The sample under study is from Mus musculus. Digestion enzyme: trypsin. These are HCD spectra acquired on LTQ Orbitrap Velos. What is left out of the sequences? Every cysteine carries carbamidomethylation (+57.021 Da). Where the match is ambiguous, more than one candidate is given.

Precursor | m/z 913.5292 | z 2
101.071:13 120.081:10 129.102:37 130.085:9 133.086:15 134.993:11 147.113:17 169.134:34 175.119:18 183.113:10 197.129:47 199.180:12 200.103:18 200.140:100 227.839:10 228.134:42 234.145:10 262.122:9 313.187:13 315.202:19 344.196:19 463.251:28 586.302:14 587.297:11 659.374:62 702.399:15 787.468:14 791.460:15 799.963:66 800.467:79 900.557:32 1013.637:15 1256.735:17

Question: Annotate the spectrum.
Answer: y1 (147.11); y2 (234.15); y4 (463.25); y6 (659.37); y7 (787.47); y8 (900.56); y9 (1013.64); y14^2 (799.96); b2 (228.13); y1-H2O (129.10); y1-NH3 (130.09); y3-H2O (344.20); y14-NH3^2 (791.46); a2 (200.14); PV-CO internal (169.13); PV internal (197.13); PVFNQ internal (586.30); imm(Q) (101.07); imm(F) (120.08); y14^2+i (800.47)

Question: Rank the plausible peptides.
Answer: NIPVFNQILKPVTQSK, probability 99%

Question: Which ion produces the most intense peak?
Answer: m/z 200.140: a2, the first 2 residues (NI), charge 1+, minus CO.